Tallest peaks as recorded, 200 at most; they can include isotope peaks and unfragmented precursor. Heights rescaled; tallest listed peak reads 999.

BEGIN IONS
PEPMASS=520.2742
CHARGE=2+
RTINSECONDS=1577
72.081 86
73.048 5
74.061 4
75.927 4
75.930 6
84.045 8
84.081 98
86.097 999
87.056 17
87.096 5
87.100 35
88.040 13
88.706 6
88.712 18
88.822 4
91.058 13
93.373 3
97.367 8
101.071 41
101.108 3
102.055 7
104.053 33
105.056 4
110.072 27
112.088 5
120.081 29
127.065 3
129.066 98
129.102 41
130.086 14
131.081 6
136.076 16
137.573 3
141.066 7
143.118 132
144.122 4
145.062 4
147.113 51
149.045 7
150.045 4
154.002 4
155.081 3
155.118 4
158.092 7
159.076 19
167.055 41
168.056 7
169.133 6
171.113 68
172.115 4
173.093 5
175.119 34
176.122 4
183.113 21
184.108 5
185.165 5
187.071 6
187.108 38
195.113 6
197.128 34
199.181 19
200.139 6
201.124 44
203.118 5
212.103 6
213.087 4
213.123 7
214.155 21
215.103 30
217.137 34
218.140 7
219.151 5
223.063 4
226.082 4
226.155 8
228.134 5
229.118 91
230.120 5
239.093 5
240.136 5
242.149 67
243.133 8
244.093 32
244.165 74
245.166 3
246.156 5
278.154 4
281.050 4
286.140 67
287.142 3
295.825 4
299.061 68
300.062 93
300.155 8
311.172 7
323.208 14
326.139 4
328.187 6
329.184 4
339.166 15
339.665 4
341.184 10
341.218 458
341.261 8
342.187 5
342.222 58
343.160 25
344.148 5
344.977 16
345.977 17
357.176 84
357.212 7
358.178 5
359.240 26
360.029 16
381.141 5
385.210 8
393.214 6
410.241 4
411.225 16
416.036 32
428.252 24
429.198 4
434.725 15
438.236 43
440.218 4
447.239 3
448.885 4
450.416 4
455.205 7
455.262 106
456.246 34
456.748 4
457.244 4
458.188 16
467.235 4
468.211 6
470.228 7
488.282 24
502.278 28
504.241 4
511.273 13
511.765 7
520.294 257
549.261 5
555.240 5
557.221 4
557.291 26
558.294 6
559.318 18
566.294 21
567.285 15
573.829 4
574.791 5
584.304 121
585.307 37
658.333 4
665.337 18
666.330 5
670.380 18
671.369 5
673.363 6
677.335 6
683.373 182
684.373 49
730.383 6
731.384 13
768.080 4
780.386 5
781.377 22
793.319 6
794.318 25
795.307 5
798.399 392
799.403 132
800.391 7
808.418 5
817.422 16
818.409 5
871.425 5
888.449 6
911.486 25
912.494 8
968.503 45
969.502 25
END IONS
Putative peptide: AGLDVENPPK - 99%
Modified residues: none
Calculated monoisotopic mass: 1038.5346 Da
Mass error: -0.7 ppm
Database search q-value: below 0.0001
Ions assigned: y1 147.113, y2 244.165, y3 341.218, y4 455.262, y5 584.304, y6 683.373, y7 798.399, y8 911.486, y9 968.503, b2 129.066, b3 242.149, b4 357.176, b5 456.246, y1-H2O 129.102, y1-NH3 130.086, y2-H2O 226.155, y3-H2O 323.208, y5-H2O 566.294, y7-H2O 780.386, y7-NH3 781.377, y8-H2O²⁺ 447.239, b4-H2O 339.166, b5-H2O 438.236, a2 101.071, a3 214.155, a4 329.184, a5 428.252, precursor-H2O²⁺ 511.273, precursor-NH3²⁺ 511.765, int GL-CO 143.118, int GL 171.113, int NP-CO 184.108, int DV-CO 187.108, int PP 195.113, int LD-CO 201.124, int NP 212.103, int DV 215.103, int EN-H2O 226.082, int LD 229.118, int EN 244.093, int GLD 286.140, int LDV 328.187, int VEN 343.160, int DVE 344.148, int GLDV 385.210, int DVEN 458.188, imm(V) 72.081, imm(E-H2O) 84.045, imm(K-NH3) 84.081, imm(L/I) 86.097, imm(N) 87.056, imm(D) 88.040, imm(K) 101.108, imm(E) 102.055, imm(L/I) isotope 87.100, int GL-CO isotope 144.122, int GL isotope 172.115, int LD isotope 230.120, int GLD isotope 287.142, y3 isotope 342.222, b4 isotope 358.178, b5 isotope 457.244, y5 isotope 585.307, y6 isotope 684.373, y7 isotope 799.403, y8 isotope 912.494, y9 isotope 969.502

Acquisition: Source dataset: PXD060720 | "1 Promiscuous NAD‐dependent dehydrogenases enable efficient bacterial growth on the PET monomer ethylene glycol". Organism: Paracoccus denitrificans SD1. Recorded for this sample: material: cells. Digestion enzyme: trypsin. Spectra from Orbitrap Exploris 480, fragmentation method HCD.